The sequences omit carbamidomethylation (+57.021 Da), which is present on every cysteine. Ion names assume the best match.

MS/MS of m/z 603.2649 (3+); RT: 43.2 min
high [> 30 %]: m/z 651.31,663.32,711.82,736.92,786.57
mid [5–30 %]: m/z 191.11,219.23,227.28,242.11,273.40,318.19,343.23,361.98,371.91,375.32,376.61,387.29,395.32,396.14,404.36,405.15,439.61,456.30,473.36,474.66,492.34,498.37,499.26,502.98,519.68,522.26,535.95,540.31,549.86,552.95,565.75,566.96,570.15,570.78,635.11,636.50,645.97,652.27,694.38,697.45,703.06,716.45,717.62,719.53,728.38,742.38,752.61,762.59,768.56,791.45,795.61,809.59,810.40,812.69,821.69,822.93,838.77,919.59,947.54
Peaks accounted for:
375.32  y3
809.59  y7
492.34  y9++
535.95  y10++
795.61  y15++
219.23  b2
318.19  b3
791.45  y7-H2O
663.32  y13-H2O++
736.92  y14-H2O++
786.57  y15-H2O++
191.11  a2
522.26  y4 or b5
651.31  y5 or b6
810.40  y7 M+1
First choice: FAVFGESSSSGTEM(ox)NNK (near certain, 99%)
PTMs: oxidation on M14
Elemental formula: C75H114N20O30S
Calculated mass: 1806.7730 Da
Precursor error: -0.1 ppm
Share of listed intensity explained: 33%
Bonds covered: 6 of 16
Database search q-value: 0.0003
Stretches of unproven order: F1-A2, F4-S7, G11-M14, N15-K17

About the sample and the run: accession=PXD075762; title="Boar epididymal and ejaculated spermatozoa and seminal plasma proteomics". The sample originates from Sus scrofa domesticus. The sample: strain: Pietrain; material: epididymal spermatozoa; health: mature fertile; fraction: gel band 17; extract: SDS extraction, SDS-PAGE in-gel tryptic digest. Proteins were subjected to digestion with trypsin. Mass spectrometer: LTQ Orbitrap Velos. Fragmentation method: CID. Low-resolution MS/MS; allow 0.5 m/z on fragment masses.